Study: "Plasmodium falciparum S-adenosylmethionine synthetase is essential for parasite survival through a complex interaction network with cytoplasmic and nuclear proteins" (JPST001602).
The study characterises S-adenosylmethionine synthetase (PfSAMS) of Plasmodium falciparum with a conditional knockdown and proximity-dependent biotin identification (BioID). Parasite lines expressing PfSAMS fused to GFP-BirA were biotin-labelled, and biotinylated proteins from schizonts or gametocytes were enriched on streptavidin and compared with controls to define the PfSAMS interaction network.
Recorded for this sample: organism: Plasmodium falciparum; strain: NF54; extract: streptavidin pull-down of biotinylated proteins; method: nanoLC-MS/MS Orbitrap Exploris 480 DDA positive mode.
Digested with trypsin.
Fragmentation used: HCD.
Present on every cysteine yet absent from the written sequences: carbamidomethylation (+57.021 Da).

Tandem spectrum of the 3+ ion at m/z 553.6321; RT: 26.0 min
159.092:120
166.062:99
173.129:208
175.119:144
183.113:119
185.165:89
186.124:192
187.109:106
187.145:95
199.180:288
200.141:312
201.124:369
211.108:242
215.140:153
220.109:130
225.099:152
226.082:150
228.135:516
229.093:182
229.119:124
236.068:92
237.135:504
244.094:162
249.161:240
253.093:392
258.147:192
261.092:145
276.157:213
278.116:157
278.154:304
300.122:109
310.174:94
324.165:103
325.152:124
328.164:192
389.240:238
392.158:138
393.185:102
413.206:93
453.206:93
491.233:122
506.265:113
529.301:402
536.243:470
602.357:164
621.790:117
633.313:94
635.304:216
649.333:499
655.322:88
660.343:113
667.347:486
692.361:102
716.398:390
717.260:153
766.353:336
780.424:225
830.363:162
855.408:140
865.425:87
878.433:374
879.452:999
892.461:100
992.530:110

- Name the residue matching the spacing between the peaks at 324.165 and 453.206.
  Measured gap 129.041 versus residue mass 129.043: a match to glutamate (E).

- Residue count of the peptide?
  14 residues in total.

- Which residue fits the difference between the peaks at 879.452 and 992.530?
  The step is 113.078; leucine or isoleucine (L/I) has residue mass 113.084 and matches it.

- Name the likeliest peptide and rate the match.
  VHSETILYNNVIEK [very strong, 99%]

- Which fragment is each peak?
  [(276.157, "y_2"), (389.240, "y_3"), (602.357, "y_5"), (716.398, "y_6"), (879.452, "y_7"), (992.530, "y_8"), (237.135, "b_2"), (324.165, "b_3"), (453.206, "b_4"), (667.347, "b_6"), (780.424, "b_7"), (692.361, "b_12²⁺"), (258.147, "y_2-H2O"), (536.243, "b_5-H2O"), (649.333, "b_6-H2O"), (328.164, "internal NNV"), (392.158, "internal YNN")]

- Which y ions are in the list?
  y2, y3, y5, y6, y7 and y8.

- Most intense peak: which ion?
  Ion y_7 is the peak at m/z 879.452: the last 7 residues (YNNVIEK), charge 1+.

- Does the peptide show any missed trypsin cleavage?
  Missed cleavages: none.